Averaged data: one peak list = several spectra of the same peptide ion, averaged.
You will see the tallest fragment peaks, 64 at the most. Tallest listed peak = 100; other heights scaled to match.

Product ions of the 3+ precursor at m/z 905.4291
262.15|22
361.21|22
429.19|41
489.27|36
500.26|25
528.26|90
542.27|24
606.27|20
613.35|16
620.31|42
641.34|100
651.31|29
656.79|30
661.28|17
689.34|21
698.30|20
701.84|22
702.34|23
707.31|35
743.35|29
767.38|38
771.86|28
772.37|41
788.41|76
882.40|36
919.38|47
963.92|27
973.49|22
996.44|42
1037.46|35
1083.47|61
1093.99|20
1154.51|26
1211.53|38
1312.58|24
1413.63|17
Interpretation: VAEEVIFGQDNVTTGASNDFMQVSR
Confidence: 0.99
Modifications: none | Residues whose order the peaks leave open: V1-E4, G8-Q9, D10-V12, S24-R25
Annotation: 262.15 = y2, 361.21 = y3, 429.19 = b4, 489.27 = y4, 500.26 = a5, 528.26 = b5, 606.27 = y11++, 613.35 = a6, 620.31 = y5, 641.34 = b6, 656.79 = y12++, 698.30 = y13-H2O++, 707.31 = y13++, 767.38 = y6, 788.41 = b7, 882.40 = y7, 963.92 = y18++, 973.49 = b9, 996.44 = y8, 1037.46 = y19++, 1083.47 = y9, 1093.99 = y20++, 1154.51 = y10, 1211.53 = y11, 1312.58 = y12, 1413.63 = y13

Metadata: Sample species: Zea mays. How were the ions fragmented? By CID.